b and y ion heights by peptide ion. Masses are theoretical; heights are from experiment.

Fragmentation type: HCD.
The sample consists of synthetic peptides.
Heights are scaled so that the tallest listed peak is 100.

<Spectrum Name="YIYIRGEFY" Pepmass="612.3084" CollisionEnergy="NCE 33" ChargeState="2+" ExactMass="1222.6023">
<moz>182.081 277.155 329.150 671.315 784.399 895.467 947.462 1042.536 1060.546</moz>
<abundance>22.6 11.4 3.5 4.1 14.9 10.9 100.0 7.9 11.9</abundance>
<ion>"y(1)" "b(2)" "y(2)" "y(5)" "y(6)" "b(7)" "y(7)" "b(8)" "y(8)"</ion>
</Spectrum>

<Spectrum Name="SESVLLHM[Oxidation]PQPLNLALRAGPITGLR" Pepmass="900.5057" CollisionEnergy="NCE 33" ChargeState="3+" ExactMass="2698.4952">
<moz>175.119 217.082 304.114 403.182 516.266 629.350 713.430 766.409 781.480 784.468 894.036 967.554 1036.083 1092.625 1138.556</moz>
<abundance>19.0 12.5 13.1 9.1 7.8 3.4 3.6 7.8 12.5 5.1 100.0 12.4 10.4 5.4 5.5</abundance>
<ion>"y(1)" "b(2)" "b(3)" "b(4)" "b(5)" "b(6)" "y(7)" "b(7)" "y(15)(2+)" "y(8)" "y(17)(2+)" "y(18)(2+)" "y(19)(2+)" "y(20)(2+)" "b(10)"</ion>
</Spectrum>

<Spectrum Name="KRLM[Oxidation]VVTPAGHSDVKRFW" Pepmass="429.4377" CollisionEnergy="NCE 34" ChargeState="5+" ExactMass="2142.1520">
<moz>205.097 273.165 285.203 318.684 322.699 352.166 358.854 368.219 372.233 398.287 401.540 422.757 433.891 469.248 508.267 537.778 545.323 566.288 601.807 636.362 644.391 650.333 672.360 700.857 735.430 743.460 850.457 937.489</moz>
<abundance>76.2 9.1 8.5 15.1 26.3 10.4 8.1 100.0 17.4 4.9 3.2 22.0 22.6 17.3 55.8 29.4 9.3 34.7 36.0 59.0 14.8 41.1 3.9 5.8 18.8 4.3 15.2 32.8</abundance>
<ion>"y(1)" "b(4)(2+)" "b(2)" "y(4)(2+)" "b(5)(2+)" "y(2)" "y(8)(3+)" "y(5)(2+)" "b(6)(2+)" "b(3)" "y(10)(3+)" "b(7)(2+)" "y(11)(3+)" "y(7)(2+)" "y(3)" "y(8)(2+)" "b(4)" "y(9)(2+)" "y(10)(2+)" "y(4)" "b(5)" "y(11)(2+)" "y(17)(3+)" "y(12)(2+)" "y(5)" "b(6)" "y(6)" "y(7)"</ion>
</Spectrum>

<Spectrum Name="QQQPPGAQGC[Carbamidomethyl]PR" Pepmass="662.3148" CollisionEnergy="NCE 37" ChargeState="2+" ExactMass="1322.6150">
<moz>175.119 257.124 272.172 385.183 421.701 432.202 470.227 482.236 489.224 617.282 688.320 745.341 842.394 939.447 1067.505</moz>
<abundance>1.8 19.3 6.5 7.6 21.8 1.5 37.2 0.6 10.2 8.3 4.8 14.2 46.6 100.0 15.9</abundance>
<ion>"y(1)" "b(2)" "y(2)" "b(3)" "y(8)(2+)" "y(3)" "y(9)(2+)" "b(4)" "y(4)" "y(5)" "y(6)" "y(7)" "y(8)" "y(9)" "y(10)"</ion>
</Spectrum>

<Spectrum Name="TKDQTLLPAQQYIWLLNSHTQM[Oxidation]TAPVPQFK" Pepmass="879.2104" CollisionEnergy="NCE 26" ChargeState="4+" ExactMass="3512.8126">
<moz>147.113 230.150 294.181 358.211 473.235 519.293 548.803 574.283 612.833 687.367 694.364 700.853 715.414 744.369 750.906 786.451 800.451 827.436 843.946 849.434 857.933 887.499 900.488 905.464 914.475 943.158 968.541 1007.514 1064.056 1096.600 1145.588 1209.617 1224.658 1387.722</moz>
<abundance>6.6 5.1 8.2 5.9 4.8 97.5 6.0 5.0 29.3 30.2 38.9 7.4 75.3 8.7 15.0 13.4 99.6 4.9 8.0 11.2 57.4 12.8 18.8 34.8 54.4 8.4 11.8 100.0 37.3 13.0 27.3 13.2 11.5 6.1</abundance>
<ion>"y(1)" "b(2)" "y(2)" "y(6)(2+)" "b(4)" "y(4)" "b(10)(2+)" "b(5)" "b(11)(2+)" "b(6)" "b(12)(2+)" "y(12)(2+)" "y(6)" "y(13)(2+)" "b(13)(2+)" "y(7)" "b(7)" "b(21)(3+)" "b(14)(2+)" "y(21)(3+)" "y(15)(2+)" "y(8)" "b(15)(2+)" "y(23)(3+)" "y(16)(2+)" "y(24)(3+)" "b(9)" "y(17)(2+)" "y(18)(2+)" "b(10)" "y(19)(2+)" "y(20)(2+)" "b(11)" "b(12)"</ion>
</Spectrum>